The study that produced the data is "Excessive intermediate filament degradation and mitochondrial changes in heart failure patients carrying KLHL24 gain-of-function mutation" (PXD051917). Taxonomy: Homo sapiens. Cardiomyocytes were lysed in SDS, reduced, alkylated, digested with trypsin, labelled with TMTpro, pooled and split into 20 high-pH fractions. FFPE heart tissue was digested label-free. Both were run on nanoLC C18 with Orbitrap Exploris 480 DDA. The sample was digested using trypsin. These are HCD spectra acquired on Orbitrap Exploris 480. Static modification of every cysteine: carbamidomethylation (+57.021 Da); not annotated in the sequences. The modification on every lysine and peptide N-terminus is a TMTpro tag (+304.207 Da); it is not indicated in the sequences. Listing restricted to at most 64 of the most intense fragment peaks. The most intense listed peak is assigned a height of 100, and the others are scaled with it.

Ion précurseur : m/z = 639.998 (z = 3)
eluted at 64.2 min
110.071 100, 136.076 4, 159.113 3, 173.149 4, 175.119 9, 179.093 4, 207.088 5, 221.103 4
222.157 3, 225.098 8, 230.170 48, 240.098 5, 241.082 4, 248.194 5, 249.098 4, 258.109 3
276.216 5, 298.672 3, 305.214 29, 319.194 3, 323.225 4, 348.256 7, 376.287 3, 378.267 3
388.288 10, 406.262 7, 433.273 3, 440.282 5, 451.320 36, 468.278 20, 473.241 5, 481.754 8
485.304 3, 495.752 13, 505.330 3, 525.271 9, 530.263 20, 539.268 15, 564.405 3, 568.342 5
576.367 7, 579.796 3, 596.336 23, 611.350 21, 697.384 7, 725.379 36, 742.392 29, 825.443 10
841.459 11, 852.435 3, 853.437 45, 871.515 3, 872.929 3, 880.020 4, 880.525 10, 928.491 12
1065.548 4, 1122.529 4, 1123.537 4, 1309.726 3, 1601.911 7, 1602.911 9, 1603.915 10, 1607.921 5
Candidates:
#1 YQEQHSVMCK | 99%
Matched intensity: 66%; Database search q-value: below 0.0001; Taxon: Homo sapiens; Measured neutral mass: 1916.972 Da; Stretches of unproven order: none
Fragment ions: 451.320 y1+; 611.350 y2+; 742.392 y3+; 841.459 y4+; 928.491 y5+; 1065.548 y6+; 468.278 b1+; 596.336 b2+; 725.379 b3+; 853.437 b4+; 495.752 b5++; 539.268 b6++; 530.263 b6-H2O++; 579.796 b7-H2O++; 440.282 a1+; 568.342 a2+; 697.384 a3+; 825.443 a4+; 207.088 internal-HS-H2O; 225.098 internal-HS; 240.098 internal-QE-H2O; 258.109 internal-QE; 110.071 Imm-H; 136.076 Imm-Y; 305.214 cleaved tag